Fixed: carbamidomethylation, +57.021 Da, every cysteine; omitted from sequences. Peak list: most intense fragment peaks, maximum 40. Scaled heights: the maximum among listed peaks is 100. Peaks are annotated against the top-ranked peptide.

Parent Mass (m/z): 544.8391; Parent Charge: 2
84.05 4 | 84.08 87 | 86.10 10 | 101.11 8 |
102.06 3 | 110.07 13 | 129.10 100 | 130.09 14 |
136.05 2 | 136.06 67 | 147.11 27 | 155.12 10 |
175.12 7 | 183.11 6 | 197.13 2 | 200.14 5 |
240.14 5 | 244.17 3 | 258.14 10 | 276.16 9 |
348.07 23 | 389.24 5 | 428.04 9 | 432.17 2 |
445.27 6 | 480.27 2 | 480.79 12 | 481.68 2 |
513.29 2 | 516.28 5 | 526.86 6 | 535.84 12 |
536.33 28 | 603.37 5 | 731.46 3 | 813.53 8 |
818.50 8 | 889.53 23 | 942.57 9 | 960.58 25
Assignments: 147.11 -> y1 +K; 276.16 -> y2 +E; 389.24 -> y3 +L; 603.37 -> y5 +TL; 731.46 -> y6 +K; 818.50 -> y7 +S; 889.53 -> y8 +A; 445.27 -> y8^2; 960.58 -> y9 +A; 480.79 -> y9^2; 200.14 -> b2 +KA; 813.53 -> b8; 942.57 -> b9 +E; 129.10 -> y1-H2O; 130.09 -> y1-NH3; 258.14 -> y2-H2O; 183.11 -> b2-NH3; 101.11 -> a1; 535.84 -> precursor-H2O^2; 536.33 -> precursor-NH3^2; 84.05 -> E-H2O immonium; 84.08 -> K-NH3 immonium; 86.10 -> L/I immonium; 102.06 -> E immonium
ID: KAASKTLLEK
Confidence: 0.99
Calculated monoisotopic mass: 1087.6601 Da; Precursor mass error: +3.2 ppm; Share of listed intensity explained: 73%; Backbone bonds with an ion: 8 of 9; Organism: Homo sapiens; Observed mass: 1087.664 Da; Residues the ladder does not order: T6-L7

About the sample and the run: organism=Homo sapiens. Fragmentation: HCD.